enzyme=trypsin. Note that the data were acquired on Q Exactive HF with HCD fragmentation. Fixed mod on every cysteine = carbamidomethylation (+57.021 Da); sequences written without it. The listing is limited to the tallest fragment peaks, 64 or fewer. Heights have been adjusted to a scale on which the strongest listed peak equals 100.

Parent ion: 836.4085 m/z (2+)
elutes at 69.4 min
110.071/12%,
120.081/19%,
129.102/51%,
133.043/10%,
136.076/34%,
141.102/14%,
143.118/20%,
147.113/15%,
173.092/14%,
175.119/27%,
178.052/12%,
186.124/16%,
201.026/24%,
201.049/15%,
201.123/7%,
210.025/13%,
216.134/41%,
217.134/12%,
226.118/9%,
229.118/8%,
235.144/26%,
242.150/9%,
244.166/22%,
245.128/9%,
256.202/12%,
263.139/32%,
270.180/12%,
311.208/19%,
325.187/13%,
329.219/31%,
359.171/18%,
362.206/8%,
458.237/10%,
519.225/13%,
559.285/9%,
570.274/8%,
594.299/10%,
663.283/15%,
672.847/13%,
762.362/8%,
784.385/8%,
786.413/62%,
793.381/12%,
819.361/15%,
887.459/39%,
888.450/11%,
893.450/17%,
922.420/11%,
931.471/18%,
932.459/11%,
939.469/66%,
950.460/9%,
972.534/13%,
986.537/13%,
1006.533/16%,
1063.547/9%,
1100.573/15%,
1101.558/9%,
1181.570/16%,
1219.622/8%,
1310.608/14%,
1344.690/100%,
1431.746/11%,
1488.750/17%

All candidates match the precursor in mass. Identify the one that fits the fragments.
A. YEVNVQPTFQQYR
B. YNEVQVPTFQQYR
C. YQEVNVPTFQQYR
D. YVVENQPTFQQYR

Candidate D.

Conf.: 99%
Ion assignments:
120.081	F immonium
136.076	Y immonium
175.119	y(1)
235.144	a(2)
245.128	b(2)-H2O
263.139	b(2)
362.206	b(3)
594.299	y(4)
939.469	y(7)
1181.570	y(9)
1310.608	y(10)